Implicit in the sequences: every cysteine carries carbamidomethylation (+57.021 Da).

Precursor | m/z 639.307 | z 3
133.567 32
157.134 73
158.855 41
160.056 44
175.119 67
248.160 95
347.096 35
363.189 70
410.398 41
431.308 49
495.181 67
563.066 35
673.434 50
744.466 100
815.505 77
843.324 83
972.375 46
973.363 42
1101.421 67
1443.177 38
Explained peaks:
175.119 y1
431.308 y3
495.181 b4
673.434 y5
744.466 y6
815.505 y7
843.324 b7
972.375 b8
1101.421 b9
Likeliest peptide: (+42.01)-ADEHYNAEEAAEIKKR - 0.99
Mods: acetylation on the N-terminus; Formula: C81H126N24O30; Monoisotopic mass: 1914.9072 Da; Backbone bonds with an ion: 8 of 15; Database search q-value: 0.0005; Protein's organism: Aspergillus brasiliensis; Residues the ladder does not order: A1-H4, Y5-A7, E12-I13

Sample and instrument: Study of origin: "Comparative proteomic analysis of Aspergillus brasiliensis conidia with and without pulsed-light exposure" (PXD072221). The sample was prepared from Aspergillus brasiliensis CBS 101740. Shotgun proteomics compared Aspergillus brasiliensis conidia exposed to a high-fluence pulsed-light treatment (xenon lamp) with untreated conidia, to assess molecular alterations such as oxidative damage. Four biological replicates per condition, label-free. Sample details: strain: CBS 101740; material: conidia; treatment: pulsed light; dose: 1.24 J/cm2. Proteins were digested with trypsin. These spectra were measured on Q Exactive HF.